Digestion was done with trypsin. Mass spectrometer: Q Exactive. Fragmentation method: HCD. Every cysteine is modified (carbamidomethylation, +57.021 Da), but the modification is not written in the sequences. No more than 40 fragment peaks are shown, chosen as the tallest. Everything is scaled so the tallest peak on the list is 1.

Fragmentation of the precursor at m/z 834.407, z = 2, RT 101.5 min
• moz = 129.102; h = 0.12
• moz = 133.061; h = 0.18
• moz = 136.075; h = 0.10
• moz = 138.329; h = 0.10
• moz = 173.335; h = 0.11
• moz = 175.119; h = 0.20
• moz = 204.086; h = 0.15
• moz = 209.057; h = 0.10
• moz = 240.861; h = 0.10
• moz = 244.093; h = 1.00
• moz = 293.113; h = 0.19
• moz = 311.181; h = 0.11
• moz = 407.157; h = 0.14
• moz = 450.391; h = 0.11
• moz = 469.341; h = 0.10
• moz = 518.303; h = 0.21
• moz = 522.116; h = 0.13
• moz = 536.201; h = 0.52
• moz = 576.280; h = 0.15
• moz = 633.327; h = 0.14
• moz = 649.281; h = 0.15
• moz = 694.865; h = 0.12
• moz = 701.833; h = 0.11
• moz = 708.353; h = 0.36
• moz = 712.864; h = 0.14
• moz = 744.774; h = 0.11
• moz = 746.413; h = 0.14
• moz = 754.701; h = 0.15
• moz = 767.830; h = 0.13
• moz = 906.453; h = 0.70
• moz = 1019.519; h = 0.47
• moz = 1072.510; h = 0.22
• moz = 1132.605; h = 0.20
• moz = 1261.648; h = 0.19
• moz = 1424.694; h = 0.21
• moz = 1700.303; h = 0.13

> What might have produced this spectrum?
DQYELLCLDNTRK, near certain, 99%

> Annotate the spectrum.
129.102 y1-H2O; 136.075 imm. Y; 244.093 b2; 293.113 internal-YE; 407.157 b3; 518.303 y4; 536.201 b4; 633.327 y5; 649.281 b5; 712.864 y11^2+; 746.413 y6; 906.453 y7; 1019.519 y8; 1132.605 y9; 1261.648 y10; 1424.694 y11

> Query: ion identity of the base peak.
The signal at m/z 244.093 is annotated b2: the first 2 residues (DQ), charge 1+.

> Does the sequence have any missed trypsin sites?
After R12; 1 in total.